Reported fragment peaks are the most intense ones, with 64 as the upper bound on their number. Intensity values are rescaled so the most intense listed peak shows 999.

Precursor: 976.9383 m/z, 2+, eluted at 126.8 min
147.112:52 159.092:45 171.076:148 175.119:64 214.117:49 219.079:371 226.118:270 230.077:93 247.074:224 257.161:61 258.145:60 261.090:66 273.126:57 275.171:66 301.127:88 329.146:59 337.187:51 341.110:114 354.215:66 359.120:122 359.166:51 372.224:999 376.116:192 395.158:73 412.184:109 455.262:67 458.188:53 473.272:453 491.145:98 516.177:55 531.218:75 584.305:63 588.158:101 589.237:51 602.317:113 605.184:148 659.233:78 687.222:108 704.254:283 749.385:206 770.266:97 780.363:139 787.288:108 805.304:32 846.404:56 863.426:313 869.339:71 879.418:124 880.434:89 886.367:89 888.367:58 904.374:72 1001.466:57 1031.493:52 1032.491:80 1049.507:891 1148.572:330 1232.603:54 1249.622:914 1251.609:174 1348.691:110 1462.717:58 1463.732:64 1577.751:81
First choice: DMEDNVTVWNFETPQK
P(correct): 99%
Mods: none
Molecular formula: C85H125N21O30S
Monoisotopic mass: 1951.8622 Da
Precursor mass error: -0.1 ppm
Intensity explained: 82%
Backbone bonds with an ion: 14 of 15
Protein match: Uncharacterized protein (B9G79_15850, A0A1Z3NBW7)
Observed mass: 1951.862 Da
Residues the ladder does not order: D1-M2
Fragment matches:
147.112 52 y1
159.092 45 imm. W
171.076 148 none
175.119 64 none
214.117 49 internal-NV
219.079 371 a2
226.118 270 internal-PQ
230.077 93 internal-DN
247.074 224 b2
257.161 61 y2-18
258.145 60 y2-17
261.090 66 internal-ME
273.126 57 none
275.171 66 y2
301.127 88 internal-WN
329.146 59 internal-DNV
337.187 51 none
341.110 114 internal-EDN-18
354.215 66 y3-18
359.120 122 internal-EDN
359.166 51 none
372.224 999 y3
376.116 192 b3
395.158 73 none
412.184 109 none
455.262 67 y4-18
458.188 53 internal-EDNV
473.272 453 y4
491.145 98 b4
516.177 55 none
531.218 75 none
584.305 63 y5-18
588.158 101 b5-17
589.237 51 none
602.317 113 y5
605.184 148 b5
659.233 78 none
687.222 108 b6-17
704.254 283 b6
749.385 206 y6
770.266 97 none
780.363 139 none
787.288 108 b7-18
805.304 32 b7
846.404 56 y7-17
863.426 313 y7
869.339 71 none
879.418 124 none
880.434 89 none
886.367 89 b8-18
888.367 58 none
904.374 72 b8
1001.466 57 none
1031.493 52 y8-18
1032.491 80 none
1049.507 891 y8
1148.572 330 y9
1232.603 54 y10-17
1249.622 914 y10
1251.609 174 none
1348.691 110 y11
1462.717 58 y12
1463.732 64 y12 iso1
1577.751 81 y13

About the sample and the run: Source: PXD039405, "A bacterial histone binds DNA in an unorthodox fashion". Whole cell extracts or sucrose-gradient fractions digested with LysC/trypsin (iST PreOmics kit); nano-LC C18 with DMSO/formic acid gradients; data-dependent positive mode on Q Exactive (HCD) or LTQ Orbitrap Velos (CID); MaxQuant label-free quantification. Sample conditions: organism: Bdellovibrio bacteriovorus; material: cells; extract: whole cell extract; method: Q Exactive, HCD, 120 min gradient. Digest: trypsin. Fragmented using HCD.